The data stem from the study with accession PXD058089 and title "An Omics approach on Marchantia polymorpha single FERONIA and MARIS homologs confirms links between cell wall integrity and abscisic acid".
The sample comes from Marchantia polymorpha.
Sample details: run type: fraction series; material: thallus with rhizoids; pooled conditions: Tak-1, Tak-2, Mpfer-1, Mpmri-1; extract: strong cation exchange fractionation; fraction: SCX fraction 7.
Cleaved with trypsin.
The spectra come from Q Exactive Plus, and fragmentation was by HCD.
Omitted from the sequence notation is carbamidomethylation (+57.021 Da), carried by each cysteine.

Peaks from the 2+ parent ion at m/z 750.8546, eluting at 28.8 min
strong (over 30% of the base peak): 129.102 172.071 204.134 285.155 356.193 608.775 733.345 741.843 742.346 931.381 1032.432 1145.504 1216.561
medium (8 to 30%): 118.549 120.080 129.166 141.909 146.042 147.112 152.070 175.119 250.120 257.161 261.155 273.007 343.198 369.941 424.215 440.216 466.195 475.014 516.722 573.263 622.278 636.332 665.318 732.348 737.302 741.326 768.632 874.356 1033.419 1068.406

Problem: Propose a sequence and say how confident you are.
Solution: NGLALTGHN[Deamidated]SSSGER
How sure: near certain

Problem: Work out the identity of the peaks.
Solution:
1032.432  y10
285.155  b3
356.193  b4
931.381  y9
742.346  precursor-NH3(2+)
172.071  b2
1216.561  y12
741.843  precursor-H2O(2+)
1145.504  y11
608.775  y12(2+)
622.278  y6
737.302  y7
874.356  y8
665.318  y13(2+)
573.263  y11(2+)
516.722  y10(2+)
257.161  a3
175.119  y1
440.216  b9(2+)
343.198  int ALTG
466.195  y9(2+)

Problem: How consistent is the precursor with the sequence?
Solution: Using the theoretical m/z of 750.8555, one obtains an error of -1.2 ppm.

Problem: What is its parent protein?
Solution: Ricin B lectin domain-containing protein (AXG93_4079s1000, A0A176VUP4), residues 146 to 160.